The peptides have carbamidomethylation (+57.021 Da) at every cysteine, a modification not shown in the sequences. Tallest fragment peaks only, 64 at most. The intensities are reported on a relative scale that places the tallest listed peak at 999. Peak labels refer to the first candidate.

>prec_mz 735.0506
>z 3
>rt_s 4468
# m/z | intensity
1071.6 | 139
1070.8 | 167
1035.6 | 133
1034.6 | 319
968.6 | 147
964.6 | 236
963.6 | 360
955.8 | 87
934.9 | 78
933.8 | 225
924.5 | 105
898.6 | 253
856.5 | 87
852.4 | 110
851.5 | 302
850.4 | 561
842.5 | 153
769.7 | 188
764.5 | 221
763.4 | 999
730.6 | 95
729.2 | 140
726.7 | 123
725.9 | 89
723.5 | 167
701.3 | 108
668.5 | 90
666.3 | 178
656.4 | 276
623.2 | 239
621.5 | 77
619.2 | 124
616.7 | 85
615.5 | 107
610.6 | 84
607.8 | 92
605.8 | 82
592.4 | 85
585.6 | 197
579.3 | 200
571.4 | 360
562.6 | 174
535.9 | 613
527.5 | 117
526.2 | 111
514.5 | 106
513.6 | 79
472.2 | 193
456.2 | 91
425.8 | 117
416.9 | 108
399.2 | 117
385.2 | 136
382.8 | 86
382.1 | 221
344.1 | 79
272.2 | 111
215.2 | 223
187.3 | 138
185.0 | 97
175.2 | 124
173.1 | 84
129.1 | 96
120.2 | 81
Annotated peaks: 175.2 [y1 +R], 579.3 [y5], 666.3 [y6 +S], 763.4 [y7 +P], 850.4 [y8 +S], 425.8 [y8^2], 963.6 [y9 +L], 1034.6 [y10 +A], 215.2 [b2 +VD], 842.5 [b9], 1070.8 [b11 +LD], 535.9 [b11^2], 585.6 [b12^2 +V], 769.7 [b16^2], 272.2 [y2-H2O], 668.5 [b14-H2O^2], 120.2 [Imm-F], 764.5 [y7 isotope], 851.5 [y8 isotope], 964.6 [y9 isotope], 1035.6 [y10 isotope], 1071.6 [b11 isotope]
Proposed peptide: VDSKGQGGLLDVALSPSFAADR (firm, 99%)
Modifications: none | Molecular formula: C95H155N27O33 | Mass error: +0.9 ppm | Share of listed intensity explained: 51% | Cleavages seen: 10 of 21 | Stretches of unproven order: V1-D2, S3-L9, L10-D11, F18-D21

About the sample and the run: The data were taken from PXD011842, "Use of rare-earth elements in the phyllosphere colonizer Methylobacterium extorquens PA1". Sample: Methylorubrum extorquens PA1. Experimental condition: strain: PA1; material: bacterial cells; setting: in planta (Arabidopsis thaliana phyllosphere). Enzyme used for proteolysis: trypsin. Peptides were fragmented with HCD and the spectra were recorded on Orbitrap Fusion. Fragment m/z values are accurate only to about 0.5.